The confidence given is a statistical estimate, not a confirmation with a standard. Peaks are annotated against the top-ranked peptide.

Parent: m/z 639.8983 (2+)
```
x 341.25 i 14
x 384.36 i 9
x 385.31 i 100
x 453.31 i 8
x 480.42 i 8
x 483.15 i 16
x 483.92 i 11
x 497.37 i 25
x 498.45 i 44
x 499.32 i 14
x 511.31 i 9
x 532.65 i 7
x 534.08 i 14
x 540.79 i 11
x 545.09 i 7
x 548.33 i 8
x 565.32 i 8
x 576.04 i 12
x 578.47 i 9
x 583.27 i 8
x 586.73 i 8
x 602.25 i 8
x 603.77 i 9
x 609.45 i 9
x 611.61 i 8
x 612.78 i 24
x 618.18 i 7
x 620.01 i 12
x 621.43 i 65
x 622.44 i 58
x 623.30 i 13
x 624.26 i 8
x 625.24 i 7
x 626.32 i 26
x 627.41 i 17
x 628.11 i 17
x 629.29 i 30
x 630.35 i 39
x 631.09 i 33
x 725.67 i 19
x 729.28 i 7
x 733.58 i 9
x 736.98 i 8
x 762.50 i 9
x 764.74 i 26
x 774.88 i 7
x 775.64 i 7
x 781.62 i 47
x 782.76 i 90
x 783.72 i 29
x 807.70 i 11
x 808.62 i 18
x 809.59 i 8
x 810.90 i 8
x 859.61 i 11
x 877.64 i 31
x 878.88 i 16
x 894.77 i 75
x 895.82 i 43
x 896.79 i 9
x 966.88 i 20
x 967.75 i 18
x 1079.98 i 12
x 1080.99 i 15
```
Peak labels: 384.36 (b4), 385.31 (y3), 497.37 (b5), 498.45 (y4), 499.32 (y4+i), 540.79 (y10^2), 611.61 (y5), 631.09 (parent-H2O^2), 725.67 (y6), 781.62 (b8), 782.76 (y7), 783.72 (y7+i), 894.77 (b9), 966.88 (y9), 1079.98 (y10)
Suggested sequence: AQLAIGNILPLR, confident, 99%
Molecular formula: C58H103N17O15
Monoisotopic mass: 1277.7820 Da
Explained intensity: 41%
Bond coverage: 8 of 11
Protein match: Uncharacterized protein (SELMODRAFT_154469, D8RF89)
Position in protein: 94-105
Species: Selaginella moellendorffii
Stretches of unproven order: A1-Q2, P10-R12

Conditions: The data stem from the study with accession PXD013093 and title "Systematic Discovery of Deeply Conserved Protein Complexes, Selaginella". organism=Selaginella moellendorffii. Sample conditions: run type: fraction series; material: green tissue; extract: native protein extract, size exclusion chromatography; fraction: SEC fraction 03. Protein cleavage by trypsin. Data acquired on Orbitrap Fusion Lumos. Fragment m/z values are accurate only to about 0.5.